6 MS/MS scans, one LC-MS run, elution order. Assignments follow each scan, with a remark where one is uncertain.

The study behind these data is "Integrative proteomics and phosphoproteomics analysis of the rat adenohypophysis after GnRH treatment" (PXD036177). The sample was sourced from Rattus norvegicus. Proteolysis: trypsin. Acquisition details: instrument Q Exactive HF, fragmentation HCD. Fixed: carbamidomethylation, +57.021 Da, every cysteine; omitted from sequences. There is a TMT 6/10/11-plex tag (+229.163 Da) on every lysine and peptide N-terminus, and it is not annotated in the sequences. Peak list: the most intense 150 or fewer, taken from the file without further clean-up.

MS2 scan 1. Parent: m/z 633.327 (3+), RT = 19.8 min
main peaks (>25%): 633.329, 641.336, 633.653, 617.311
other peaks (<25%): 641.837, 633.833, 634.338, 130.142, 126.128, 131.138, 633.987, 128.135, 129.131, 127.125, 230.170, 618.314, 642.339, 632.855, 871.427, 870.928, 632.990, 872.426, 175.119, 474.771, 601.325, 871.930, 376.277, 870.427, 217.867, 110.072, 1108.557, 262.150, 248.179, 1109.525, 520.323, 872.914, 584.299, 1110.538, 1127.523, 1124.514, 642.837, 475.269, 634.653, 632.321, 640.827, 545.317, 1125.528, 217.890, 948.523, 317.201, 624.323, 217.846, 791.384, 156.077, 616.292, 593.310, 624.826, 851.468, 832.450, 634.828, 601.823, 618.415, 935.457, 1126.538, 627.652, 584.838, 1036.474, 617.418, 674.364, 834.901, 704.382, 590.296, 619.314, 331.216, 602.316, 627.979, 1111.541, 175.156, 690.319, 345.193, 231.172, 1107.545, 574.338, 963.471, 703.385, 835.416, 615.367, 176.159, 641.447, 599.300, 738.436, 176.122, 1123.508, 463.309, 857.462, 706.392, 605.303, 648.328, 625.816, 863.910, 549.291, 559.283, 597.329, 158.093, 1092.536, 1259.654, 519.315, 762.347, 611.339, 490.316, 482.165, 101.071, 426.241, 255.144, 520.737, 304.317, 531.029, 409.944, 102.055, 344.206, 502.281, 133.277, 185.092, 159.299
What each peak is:
633.329 → precursor^3
641.336 → y10^2
617.311 → b5
641.837 → y10^2+i
130.142 → reporter ion
126.128 → reporter ion
131.138 → reporter ion
128.135 → reporter ion
129.131 → reporter ion
127.125 → reporter ion
230.170 → cleaved tag
618.314 → b5+i
642.339 → y10^2+2i
376.277 → y1
520.323 → y3
584.299 → y9-NH3^2
642.837 → y10^2+3i
317.201 → b1
791.384 → y14^2
627.652 → precursor-NH3^3
619.314 → b5+2i
690.319 → y11-NH3^2
231.172 → cleaved tag+i
599.300 → b5-H2O
463.309 → y2
549.291 → y8^2
101.071 → Imm-Q
502.281 → b4
185.092 → int. PS
Assignment: SGGADPSLQQGEGSK + a sodium ion in place of a proton (+21.982 Da) (site open)
P(correct): 90%

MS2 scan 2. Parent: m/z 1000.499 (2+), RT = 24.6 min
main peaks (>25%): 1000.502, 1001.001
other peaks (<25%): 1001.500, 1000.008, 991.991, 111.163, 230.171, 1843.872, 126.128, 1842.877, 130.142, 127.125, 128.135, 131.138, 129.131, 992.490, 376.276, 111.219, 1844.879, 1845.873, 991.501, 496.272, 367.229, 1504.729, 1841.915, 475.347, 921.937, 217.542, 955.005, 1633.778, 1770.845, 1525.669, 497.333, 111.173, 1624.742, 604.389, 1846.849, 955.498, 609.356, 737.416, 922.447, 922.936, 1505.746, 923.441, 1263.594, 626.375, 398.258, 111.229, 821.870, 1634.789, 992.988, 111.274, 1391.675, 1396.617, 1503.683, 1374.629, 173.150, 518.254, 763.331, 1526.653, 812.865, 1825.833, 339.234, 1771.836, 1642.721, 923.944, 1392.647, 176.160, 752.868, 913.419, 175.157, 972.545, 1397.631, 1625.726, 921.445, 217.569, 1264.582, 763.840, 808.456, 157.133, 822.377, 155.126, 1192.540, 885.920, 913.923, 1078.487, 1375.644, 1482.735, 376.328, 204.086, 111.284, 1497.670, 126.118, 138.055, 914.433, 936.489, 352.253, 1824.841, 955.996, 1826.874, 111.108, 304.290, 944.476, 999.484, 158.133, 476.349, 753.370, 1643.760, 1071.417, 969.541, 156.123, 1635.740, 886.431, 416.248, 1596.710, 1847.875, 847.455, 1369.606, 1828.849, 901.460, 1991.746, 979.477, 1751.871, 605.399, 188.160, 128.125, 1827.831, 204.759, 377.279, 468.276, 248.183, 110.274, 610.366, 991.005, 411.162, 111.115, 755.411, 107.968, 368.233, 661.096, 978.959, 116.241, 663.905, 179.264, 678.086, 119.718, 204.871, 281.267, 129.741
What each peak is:
1000.502 → precursor^2
1001.001 → precursor^2+i
1001.500 → precursor^2+2i
991.991 → precursor-NH3^2
230.171 → cleaved tag
126.128 → reporter ion
130.142 → reporter ion
127.125 → reporter ion
128.135 → reporter ion
131.138 → reporter ion
129.131 → reporter ion
992.490 → precursor-NH3^2+i
376.276 → y1
991.501 → precursor-H2O^2
496.272 → b2
367.229 → b1
1504.729 → y10
475.347 → y2
1633.778 → y11
1525.669 → b10
1624.742 → b11
604.389 → y3
609.356 → b3
737.416 → b4
1263.594 → y8
1634.789 → y11+i
992.988 → precursor-NH3^2+2i
1396.617 → b9
1374.629 → y9-NH3
763.331 → b10^2
812.865 → b11^2
339.234 → a1
752.868 → y10^2
1397.631 → b9+i
763.840 → b10^2+i
808.456 → b5
1192.540 → y7
1375.644 → y9-NH3+i
1497.670 → a10
126.118 → reporter ion
476.349 → y2+i
753.370 → y10^2+i
901.460 → y5-NH3
128.125 → reporter ion
377.279 → y1+i
468.276 → a2
755.411 → y4
368.233 → b1+i
Assignment: HELQANCYEEVK and a sodium ion in place of a proton (+21.982 Da), position not fixed by the fragments
P(correct): 90%

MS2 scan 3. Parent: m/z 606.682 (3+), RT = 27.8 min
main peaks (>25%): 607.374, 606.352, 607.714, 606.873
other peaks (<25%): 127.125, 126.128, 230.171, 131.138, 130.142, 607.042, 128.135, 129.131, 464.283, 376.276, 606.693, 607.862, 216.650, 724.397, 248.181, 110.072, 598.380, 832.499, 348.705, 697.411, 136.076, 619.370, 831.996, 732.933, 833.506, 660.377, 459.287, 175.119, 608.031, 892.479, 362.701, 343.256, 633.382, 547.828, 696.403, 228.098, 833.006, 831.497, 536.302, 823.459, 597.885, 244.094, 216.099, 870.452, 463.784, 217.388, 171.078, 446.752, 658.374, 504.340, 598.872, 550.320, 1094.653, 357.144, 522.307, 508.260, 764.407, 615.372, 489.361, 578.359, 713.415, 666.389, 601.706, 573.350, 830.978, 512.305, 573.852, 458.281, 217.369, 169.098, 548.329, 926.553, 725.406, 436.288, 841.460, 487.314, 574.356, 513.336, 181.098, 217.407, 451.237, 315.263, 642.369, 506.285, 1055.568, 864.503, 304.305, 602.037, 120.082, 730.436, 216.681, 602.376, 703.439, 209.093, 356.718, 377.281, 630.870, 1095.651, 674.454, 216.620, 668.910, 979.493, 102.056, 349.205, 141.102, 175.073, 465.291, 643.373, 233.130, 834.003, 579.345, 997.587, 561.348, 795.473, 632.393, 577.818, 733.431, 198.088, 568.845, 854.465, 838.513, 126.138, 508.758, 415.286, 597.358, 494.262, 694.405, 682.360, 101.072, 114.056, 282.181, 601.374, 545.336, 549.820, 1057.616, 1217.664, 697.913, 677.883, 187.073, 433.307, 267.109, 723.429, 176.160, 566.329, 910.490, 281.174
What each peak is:
127.125 → reporter ion
126.128 → reporter ion
230.171 → cleaved tag
131.138 → reporter ion
130.142 → reporter ion
128.135 → reporter ion
129.131 → reporter ion
464.283 → b2
376.276 → y1
724.397 → b4
110.072 → Imm-H
136.076 → Imm-Y
892.479 → b6
362.701 → b4^2
633.382 → y3
547.828 → y8^2
696.403 → a4
463.784 → y6^2
446.752 → b6^2
504.340 → y2
1094.653 → y8
615.372 → y3-H2O
713.415 → y4-NH3
548.329 → y8^2+i
926.553 → y6
725.406 → b4+i
436.288 → a2
487.314 → y2-NH3
864.503 → a6
730.436 → y4
356.718 → y4-H2O^2
377.281 → y1+i
1095.651 → y8+i
102.056 → Imm-E
465.291 → b2+i
997.587 → y7
561.348 → b3
795.473 → y5-H2O
101.072 → Imm-Q
282.181 → int. PAL
677.883 → y10^2
281.174 → b3^2
Assignment: PHPYPALT[Dehydrated]PEQK
P(correct): 55%
Lower-ranked matches: PHPYPALTPE[Dehydrated]QK - 35%
Localization is not certain.

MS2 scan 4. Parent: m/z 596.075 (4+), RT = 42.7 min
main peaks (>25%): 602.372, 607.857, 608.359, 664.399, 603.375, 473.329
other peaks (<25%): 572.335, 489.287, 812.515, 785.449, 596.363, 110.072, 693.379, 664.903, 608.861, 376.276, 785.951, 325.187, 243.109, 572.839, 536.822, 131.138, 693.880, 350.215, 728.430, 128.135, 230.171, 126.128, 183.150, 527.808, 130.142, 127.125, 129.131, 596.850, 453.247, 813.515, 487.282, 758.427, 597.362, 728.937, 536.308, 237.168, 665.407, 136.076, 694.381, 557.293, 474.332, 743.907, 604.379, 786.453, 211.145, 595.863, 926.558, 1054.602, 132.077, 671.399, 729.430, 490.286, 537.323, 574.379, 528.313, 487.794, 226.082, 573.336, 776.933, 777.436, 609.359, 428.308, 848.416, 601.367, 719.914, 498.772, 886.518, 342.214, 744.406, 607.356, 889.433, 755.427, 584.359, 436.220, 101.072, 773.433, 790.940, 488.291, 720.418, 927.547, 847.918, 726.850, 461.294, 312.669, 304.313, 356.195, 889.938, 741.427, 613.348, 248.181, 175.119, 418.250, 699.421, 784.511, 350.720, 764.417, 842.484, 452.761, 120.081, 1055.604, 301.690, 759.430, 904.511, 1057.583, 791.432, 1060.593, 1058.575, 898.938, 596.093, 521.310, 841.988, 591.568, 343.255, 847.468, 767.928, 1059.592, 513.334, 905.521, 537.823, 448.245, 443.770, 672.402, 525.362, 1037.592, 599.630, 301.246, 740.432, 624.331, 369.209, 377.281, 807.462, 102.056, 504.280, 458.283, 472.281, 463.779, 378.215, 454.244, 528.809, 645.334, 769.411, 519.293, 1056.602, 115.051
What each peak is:
473.329 → y2
572.335 → b3
110.072 → Imm-H
693.379 → y10^2
376.276 → y1
131.138 → reporter ion
693.880 → y10^2+i
128.135 → reporter ion
230.171 → cleaved tag
126.128 → reporter ion
130.142 → reporter ion
127.125 → reporter ion
129.131 → reporter ion
453.247 → y14^4
758.427 → b5
237.168 → y2^2
136.076 → Imm-Y
694.381 → y10^2+2i
474.332 → y2+i
743.907 → y11^2
671.399 → b4
573.336 → b3+i
848.416 → b13^2+i
498.772 → b7^2
744.406 → y11^2+i
889.433 → b14-H2O^2
847.918 → b13^2
889.938 → b14-H2O^2+i
759.430 → b5+i
591.568 → precursor-H2O^4
343.255 → b1
448.245 → b6^2
672.402 → b4+i
377.281 → y1+i
458.283 → b2
Assignment: LDNVSHTPSSYIETLPK + a sodium ion in place of a proton (+21.982 Da) (site open)
P(correct): 90%

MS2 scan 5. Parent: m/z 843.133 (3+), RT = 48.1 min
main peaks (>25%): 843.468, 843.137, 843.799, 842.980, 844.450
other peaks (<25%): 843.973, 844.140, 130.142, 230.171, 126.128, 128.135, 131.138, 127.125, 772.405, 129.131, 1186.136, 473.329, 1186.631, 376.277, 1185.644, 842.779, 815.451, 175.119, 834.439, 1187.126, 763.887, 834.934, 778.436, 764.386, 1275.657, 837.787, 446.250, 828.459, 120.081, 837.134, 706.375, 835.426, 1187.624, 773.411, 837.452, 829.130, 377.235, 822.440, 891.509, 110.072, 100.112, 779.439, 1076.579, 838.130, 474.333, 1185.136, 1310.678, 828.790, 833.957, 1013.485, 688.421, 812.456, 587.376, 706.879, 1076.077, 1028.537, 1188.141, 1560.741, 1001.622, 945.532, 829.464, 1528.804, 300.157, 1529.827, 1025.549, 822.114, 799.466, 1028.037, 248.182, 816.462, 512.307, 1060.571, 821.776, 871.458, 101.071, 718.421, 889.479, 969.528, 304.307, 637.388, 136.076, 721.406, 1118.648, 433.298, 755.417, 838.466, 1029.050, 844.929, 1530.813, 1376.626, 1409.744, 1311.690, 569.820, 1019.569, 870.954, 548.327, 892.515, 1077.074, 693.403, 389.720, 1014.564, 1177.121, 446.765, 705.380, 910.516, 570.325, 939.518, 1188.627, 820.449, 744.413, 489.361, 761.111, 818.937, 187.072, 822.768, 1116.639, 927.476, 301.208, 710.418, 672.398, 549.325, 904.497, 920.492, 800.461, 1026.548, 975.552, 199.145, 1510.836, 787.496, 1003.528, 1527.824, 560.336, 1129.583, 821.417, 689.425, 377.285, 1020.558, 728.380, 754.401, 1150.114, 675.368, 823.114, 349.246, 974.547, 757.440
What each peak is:
843.468 → precursor^3+i
843.137 → precursor^3
843.799 → precursor^3+2i
844.140 → precursor^3+3i
130.142 → reporter ion
230.171 → cleaved tag
126.128 → reporter ion
128.135 → reporter ion
131.138 → reporter ion
127.125 → reporter ion
129.131 → reporter ion
473.329 → y2
376.277 → y1
778.436 → b6
837.787 → precursor-NH3^3+i
120.081 → Imm-F
837.134 → precursor-H2O^3
837.452 → precursor-NH3^3
377.235 → b1
891.509 → b7
779.439 → b6+i
1076.579 → y19^2+i
474.333 → y2+i
1310.678 → y10
688.421 → y4
587.376 → y3
1076.077 → y19^2
1001.622 → y7
1025.549 → y18^2
101.071 → Imm-Q
721.406 → b5
1118.648 → b9
1409.744 → y11
1311.690 → y10+i
1019.569 → b8
892.515 → b7+i
1077.074 → y19^2+2i
705.380 → y11^2
939.518 → y16^2
818.937 → y13^2
1116.639 → y8
787.496 → y5
689.425 → y4+i
349.246 → a1
Assignment: FTATAGIQVVGDDLTVTNPK and a sodium ion in place of a proton (+21.982 Da), position not fixed by the fragments
P(correct): 90%

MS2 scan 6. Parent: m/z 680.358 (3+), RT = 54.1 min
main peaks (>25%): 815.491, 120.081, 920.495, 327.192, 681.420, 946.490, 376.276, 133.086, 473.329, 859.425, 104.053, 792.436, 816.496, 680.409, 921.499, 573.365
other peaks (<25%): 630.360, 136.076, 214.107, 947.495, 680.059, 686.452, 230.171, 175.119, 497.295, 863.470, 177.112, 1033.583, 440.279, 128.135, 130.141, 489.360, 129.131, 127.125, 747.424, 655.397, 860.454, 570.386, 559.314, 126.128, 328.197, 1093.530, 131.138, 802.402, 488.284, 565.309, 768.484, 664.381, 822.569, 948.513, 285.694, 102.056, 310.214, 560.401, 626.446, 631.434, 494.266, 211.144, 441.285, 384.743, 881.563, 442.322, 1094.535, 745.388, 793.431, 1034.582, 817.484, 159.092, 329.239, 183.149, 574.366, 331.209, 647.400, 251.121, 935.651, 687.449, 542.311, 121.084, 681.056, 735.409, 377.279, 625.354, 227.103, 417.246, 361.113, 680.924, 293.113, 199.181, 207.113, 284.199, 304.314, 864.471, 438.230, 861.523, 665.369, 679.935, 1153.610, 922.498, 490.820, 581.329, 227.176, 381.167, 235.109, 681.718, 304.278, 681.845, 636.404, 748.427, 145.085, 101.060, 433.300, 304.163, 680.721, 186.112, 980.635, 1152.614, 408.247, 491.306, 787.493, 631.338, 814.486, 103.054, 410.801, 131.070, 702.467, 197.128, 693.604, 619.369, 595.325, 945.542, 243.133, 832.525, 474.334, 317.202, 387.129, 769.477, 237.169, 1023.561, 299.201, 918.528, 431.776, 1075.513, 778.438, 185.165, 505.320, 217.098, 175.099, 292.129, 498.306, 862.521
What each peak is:
815.491 → b5
120.081 → Imm-F
859.425 → y9
104.053 → Imm-M
816.496 → b5+i
573.365 → b3
630.360 → y6
686.452 → b4
230.171 → cleaved tag
175.119 → y1
128.135 → reporter ion
130.141 → reporter ion
129.131 → reporter ion
127.125 → reporter ion
559.314 → y5
126.128 → reporter ion
1093.530 → y11
131.138 → reporter ion
802.402 → y8
488.284 → y4
102.056 → Imm-E
442.322 → b2
1094.535 → y11+i
745.388 → y7
329.239 → b1
574.366 → b3+i
121.084 → Imm-F+i
417.246 → y3
304.163 → y2
787.493 → a5
1075.513 → y11-H2O
292.129 → int. FSG
Assignment: VLMLEMFSGGDAAALER
P(correct): 99%
Elemental formula: C86[13C]4H148N21[15N]O27S2; Monoisotopic mass: 2038.0430 Da; Backbone bonds with an ion: 15 of 16